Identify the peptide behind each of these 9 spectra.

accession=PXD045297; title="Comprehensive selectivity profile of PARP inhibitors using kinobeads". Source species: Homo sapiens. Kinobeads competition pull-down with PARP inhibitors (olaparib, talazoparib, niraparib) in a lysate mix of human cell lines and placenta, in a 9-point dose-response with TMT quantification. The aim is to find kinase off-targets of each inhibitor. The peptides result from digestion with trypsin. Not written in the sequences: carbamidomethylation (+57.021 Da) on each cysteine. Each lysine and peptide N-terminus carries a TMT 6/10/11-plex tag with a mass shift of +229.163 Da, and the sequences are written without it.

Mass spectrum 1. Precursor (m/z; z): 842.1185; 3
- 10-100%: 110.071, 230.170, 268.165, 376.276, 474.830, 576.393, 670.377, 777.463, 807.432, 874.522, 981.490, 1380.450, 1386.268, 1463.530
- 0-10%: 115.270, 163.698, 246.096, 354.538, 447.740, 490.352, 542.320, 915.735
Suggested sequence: AGPSQHSSPAVSDSLPSNSLK
Match confidence: good
Modified residues: only the fixed ones | Formula: C102[13C]8H180N28[15N]2O37 | From protein: Dual specificity mitogen-activated protein kinase kinase 5 (MAP2K5, Q13163) | Taxon: Homo sapiens
Ion assignments: H immonium (110.071); whole tag (230.170); internal-PAV (268.165); y1 (376.276); b7(2+) (447.740); b4 (542.320); y3 (576.393); b5 (670.377); y5 (777.463); b6 (807.432); y6 (874.522); b8 (981.490)

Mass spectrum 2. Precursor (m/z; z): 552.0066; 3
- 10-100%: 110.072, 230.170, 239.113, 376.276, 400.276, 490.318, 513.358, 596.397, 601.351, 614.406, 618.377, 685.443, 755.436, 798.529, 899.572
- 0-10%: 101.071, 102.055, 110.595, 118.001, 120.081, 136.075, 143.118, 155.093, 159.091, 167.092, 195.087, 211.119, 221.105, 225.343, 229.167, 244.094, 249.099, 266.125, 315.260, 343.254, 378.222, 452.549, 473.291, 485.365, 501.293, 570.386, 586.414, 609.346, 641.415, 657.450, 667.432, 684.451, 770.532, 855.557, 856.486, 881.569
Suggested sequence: IGITAITHQNK
Match confidence: firm
Modified residues: only the fixed ones | Formula: C68[13C]8H130N18[15N]2O20 | From protein: Ephrin type-A receptor 4 (EPHA4, P54764) | Taxon: Homo sapiens
Ion assignments: Q immonium (101.071); H immonium (110.072); internal-TH-CO (211.119); internal-TH-H2O (221.105); whole tag (230.170); internal-TH (239.113); internal-HQ (266.125); a1 (315.260); b1 (343.254); y1 (376.276); y4(2+) (378.222); b2 (400.276); y2-NH3 (473.291); a3 (485.365); y2 (490.318); b3 (513.358); a4 (586.414); b4-H2O (596.397); y3-NH3 (601.351); b4 (614.406); y3 (618.377); a5 (657.450); b5-H2O (667.432); b5 (685.443); y4 (755.436); a6 (770.532); b6 (798.529); y5 (856.486); b7-H2O (881.569); b7 (899.572)

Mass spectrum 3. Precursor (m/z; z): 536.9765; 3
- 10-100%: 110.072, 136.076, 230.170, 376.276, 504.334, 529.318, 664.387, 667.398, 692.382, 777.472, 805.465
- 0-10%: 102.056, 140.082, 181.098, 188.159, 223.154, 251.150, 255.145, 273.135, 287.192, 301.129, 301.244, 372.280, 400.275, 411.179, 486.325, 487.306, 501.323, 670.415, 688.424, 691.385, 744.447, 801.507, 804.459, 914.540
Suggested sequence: GIEYLHYQK
Match confidence: firm
Modified residues: only the fixed ones | Formula: C70[13C]8H119N15[15N]2O19 | From protein: Calcium/calmodulin-dependent protein kinase kinase 2 (CAMKK2, Q96RR4) | Taxon: Homo sapiens
Ion assignments: E immonium (102.056); H immonium (110.072); Y immonium (136.076); internal-LH-CO (223.154); whole tag (230.170); internal-LH (251.150); internal-HY-CO (273.135); b1 (287.192); internal-HY (301.129); a2 (372.280); y1 (376.276); b2 (400.275); y2-H2O (486.325); y2-NH3 (487.306); a3 (501.323); y2 (504.334); b3 (529.318); a4 (664.387); y3 (667.398); b4 (692.382); a5 (777.472); y4 (804.459); b5 (805.465)

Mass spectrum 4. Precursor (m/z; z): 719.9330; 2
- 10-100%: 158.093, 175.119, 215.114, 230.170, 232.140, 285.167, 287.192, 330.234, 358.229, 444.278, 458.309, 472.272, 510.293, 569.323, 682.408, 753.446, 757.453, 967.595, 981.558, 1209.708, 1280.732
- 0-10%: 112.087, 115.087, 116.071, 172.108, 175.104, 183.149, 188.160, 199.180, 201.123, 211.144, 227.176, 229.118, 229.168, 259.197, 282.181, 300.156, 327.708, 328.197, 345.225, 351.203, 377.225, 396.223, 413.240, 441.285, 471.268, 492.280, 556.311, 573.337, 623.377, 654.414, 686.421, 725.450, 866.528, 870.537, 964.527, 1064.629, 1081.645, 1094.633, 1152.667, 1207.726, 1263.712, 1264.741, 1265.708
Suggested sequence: GANPLAIDLLGR
Match confidence: firm
Modified residues: only the fixed ones | Formula: C61[13C]4H112N17[15N]O18 | From protein: Mitogen-activated protein kinase 11 (MAPK11, Q15759) | Taxon: Homo sapiens
Ion assignments: R-NH3 immonium (112.087); y1-NH3 (158.093); y1 (175.119); internal-PL-CO (183.149); internal-LL-CO (199.180); internal-ID-CO (201.123); internal-PL (211.144); y2-NH3 (215.114); internal-LL (227.176); internal-ID (229.118); whole tag (230.170); y2 (232.140); a1 (259.197); internal-PLA (282.181); b1 (287.192); internal-AID (300.156); y3-NH3 (328.197); a2 (330.234); y3 (345.225); b2 (358.229); internal-ANPL (396.223); internal-LAID (413.240); y4-NH3 (441.285); a3 (444.278); y4 (458.309); b3 (472.272); internal-PLAID (510.293); y5-NH3 (556.311); b4 (569.323); y5 (573.337); internal-PLAIDL (623.377); a5 (654.414); b5 (682.408); y6 (686.421); a6 (725.450); b6 (753.446); y7 (757.453); b7 (866.528); y8 (870.537); b8-NH3 (964.527); y9 (967.595); b8 (981.558); y10 (1081.645); b9 (1094.633); y11 (1152.667); b10 (1207.726); b11 (1264.741)

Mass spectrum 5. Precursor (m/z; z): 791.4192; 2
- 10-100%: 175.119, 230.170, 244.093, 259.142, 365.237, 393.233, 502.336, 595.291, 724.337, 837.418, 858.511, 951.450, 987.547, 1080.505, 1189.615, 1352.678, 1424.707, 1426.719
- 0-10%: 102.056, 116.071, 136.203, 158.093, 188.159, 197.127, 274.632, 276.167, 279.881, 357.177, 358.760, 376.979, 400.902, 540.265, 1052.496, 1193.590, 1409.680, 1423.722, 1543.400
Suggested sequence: YSDELNEIITR
Match confidence: firm
Modified residues: only the fixed ones | Formula: C66[13C]4H113N16[15N]O24 | From protein: Serine/threonine-protein kinase Nek2 (NEK2, P51955) | Taxon: Homo sapiens
Ion assignments: E immonium (102.056); y1-NH3 (158.093); y1 (175.119); whole tag (230.170); internal-NE (244.093); y2-NH3 (259.142); y2 (276.167); internal-ELN (357.177); a1 (365.237); b1 (393.233); y4 (502.336); b3 (595.291); b4 (724.337); b5 (837.418); y7 (858.511); y8 (987.547); b7 (1080.505); y10 (1189.615); b8 (1193.590)

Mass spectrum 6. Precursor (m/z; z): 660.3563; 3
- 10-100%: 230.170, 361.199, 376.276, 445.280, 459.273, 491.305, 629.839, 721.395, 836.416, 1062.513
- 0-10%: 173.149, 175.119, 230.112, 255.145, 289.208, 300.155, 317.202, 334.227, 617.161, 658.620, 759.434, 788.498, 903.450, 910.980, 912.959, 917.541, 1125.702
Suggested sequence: SKNEPEDTEDK
Match confidence: firm
Modified residues: only the fixed ones | Formula: C75[13C]12H142N17[15N]3O31 | From protein: MYND-type zinc finger-containing chromatin reader ZMYND8 (ZMYND8, Q9ULU4) | Taxon: Homo sapiens
Ion assignments: whole tag (230.170); a1 (289.208); b1 (317.202); y4(2+) (361.199); y1 (376.276); b4(2+) (459.273); y2 (491.305); b7(2+) (629.839); y4 (721.395); b3 (788.498); y5 (836.416); b4 (917.541); y7 (1062.513)

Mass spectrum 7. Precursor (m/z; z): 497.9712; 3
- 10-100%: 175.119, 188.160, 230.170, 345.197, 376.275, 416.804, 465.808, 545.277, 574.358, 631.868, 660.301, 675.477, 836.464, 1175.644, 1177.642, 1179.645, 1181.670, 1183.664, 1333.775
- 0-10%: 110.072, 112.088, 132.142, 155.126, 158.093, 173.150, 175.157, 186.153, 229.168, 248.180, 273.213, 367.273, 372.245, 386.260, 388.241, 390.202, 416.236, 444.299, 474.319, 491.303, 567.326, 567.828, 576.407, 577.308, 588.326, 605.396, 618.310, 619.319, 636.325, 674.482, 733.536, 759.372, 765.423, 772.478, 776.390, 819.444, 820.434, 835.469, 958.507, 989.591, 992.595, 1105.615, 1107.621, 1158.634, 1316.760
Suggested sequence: DAEDVKK
Match confidence: firm
Modified residues: only the fixed ones | Formula: C57[13C]12H117N12[15N]3O20
Ion assignments: whole tag (230.170); b1 (345.197); y2(2+) (367.273); y1 (376.275); a2 (388.241); b2 (416.236); y3(2+) (416.804); y4-NH3(2+) (465.808); y4(2+) (474.319); b3 (545.277); y6(2+) (574.358); b4 (660.301); y2 (733.536); b5 (759.372)

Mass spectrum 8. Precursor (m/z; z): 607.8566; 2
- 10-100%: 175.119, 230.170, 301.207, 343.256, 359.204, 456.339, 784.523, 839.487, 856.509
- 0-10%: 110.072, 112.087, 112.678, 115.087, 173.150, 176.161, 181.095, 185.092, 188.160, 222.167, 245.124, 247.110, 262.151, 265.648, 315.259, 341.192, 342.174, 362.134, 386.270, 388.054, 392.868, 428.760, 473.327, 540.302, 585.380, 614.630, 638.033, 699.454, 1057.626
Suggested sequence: LLERDPSR
Match confidence: firm
Modified residues: only the fixed ones | Formula: C49[13C]4H92N15[15N]O16 | From protein: Serine/threonine-protein kinase ULK3 (ULK3, Q6PHR2) | Taxon: Homo sapiens
Ion assignments: R-NH3 immonium (112.087); y1 (175.119); internal-PS (185.092); whole tag (230.170); y2-NH3 (245.124); y2 (262.151); a1 (315.259); y3-H2O (341.192); y3-NH3 (342.174); b1 (343.256); y3 (359.204); b5(2+) (428.760); b2 (456.339); b3 (585.380); b5-NH3 (839.487); b5 (856.509)

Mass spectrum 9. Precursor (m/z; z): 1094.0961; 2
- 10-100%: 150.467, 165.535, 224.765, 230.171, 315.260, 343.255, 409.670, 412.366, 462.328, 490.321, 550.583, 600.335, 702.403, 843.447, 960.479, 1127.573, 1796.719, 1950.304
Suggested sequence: LFPDVLFPADSEHNK
Match confidence: good
Modified residues: only the fixed ones | Formula: C96[13C]8H157N21[15N]2O28 | From protein: Mitogen-activated protein kinase 8 (MAPK8, P45983) | Taxon: Homo sapiens
Ion assignments: whole tag (230.171); a1 (315.260); b1 (343.255); a2 (462.328); b2 (490.321); b4 (702.403); y5 (843.447)